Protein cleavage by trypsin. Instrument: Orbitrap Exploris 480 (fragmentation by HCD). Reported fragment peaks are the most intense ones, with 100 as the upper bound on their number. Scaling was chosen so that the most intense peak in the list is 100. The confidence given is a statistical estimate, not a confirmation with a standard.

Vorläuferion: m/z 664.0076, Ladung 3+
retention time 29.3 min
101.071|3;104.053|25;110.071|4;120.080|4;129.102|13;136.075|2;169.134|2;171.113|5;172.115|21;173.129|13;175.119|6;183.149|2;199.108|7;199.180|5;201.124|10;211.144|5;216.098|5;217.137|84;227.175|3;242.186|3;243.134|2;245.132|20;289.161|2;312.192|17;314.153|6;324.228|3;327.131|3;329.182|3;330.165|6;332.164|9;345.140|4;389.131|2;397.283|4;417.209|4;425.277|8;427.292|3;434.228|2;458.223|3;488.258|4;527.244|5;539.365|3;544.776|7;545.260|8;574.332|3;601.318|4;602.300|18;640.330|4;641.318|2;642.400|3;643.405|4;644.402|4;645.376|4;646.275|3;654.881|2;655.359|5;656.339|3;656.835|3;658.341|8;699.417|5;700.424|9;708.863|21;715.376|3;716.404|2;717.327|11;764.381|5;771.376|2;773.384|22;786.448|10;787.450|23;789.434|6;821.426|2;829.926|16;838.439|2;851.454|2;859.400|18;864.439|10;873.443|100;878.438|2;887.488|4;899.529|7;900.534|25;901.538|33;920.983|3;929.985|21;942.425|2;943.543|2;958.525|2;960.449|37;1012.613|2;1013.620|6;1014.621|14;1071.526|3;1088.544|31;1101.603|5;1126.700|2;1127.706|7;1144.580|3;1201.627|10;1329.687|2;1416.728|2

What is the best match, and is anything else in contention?
MLSLESQIKTAADNAQNR
How sure: very high, 99%

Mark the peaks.
101.071: immonium Q | 104.053: immonium M | 173.129: int. LS-CO | 175.119: y1 | 201.124: int. LS | 216.098: int. SQ | 217.137: a2 | 242.186: int. IK | 243.134: int. LE | 245.132: b2 | 289.161: y2 | 314.153: b3-H2O | 327.131: int. ESQ-H2O | 329.182: int. SQI | 330.165: int. SLE | 332.164: b3 | 345.140: int. ESQ | 458.223: int. LESQ | 488.258: y4 | 544.776: y10^2 | 601.318: y11^2 | 602.300: y5 | 656.339: y12-H2O^2 | 656.835: y12-NH3^2 | 708.863: y13^2 | 717.327: y6 | 764.381: y14-H2O^2 | 771.376: b7-H2O | 773.384: y14^2 | 829.926: y15^2 | 859.400: y8 | 864.439: y16-H2O^2 | 873.443: y16^2 | 920.983: y17-H2O^2 | 929.985: y17^2 | 960.449: y9 | 1071.526: y10-NH3 | 1088.544: y10 | 1201.627: y11 | 1329.687: y12 | 1416.728: y13

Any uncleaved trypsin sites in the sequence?
It contains 1, located after K9.

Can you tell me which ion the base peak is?
The peak at m/z 873.443 is assigned to y16^2, which represents the last 16 residues (SLESQIKTAADNAQNR), charge 2+.

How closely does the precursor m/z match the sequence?
The mass error is +3.0 ppm, as the calculated m/z is 664.0056.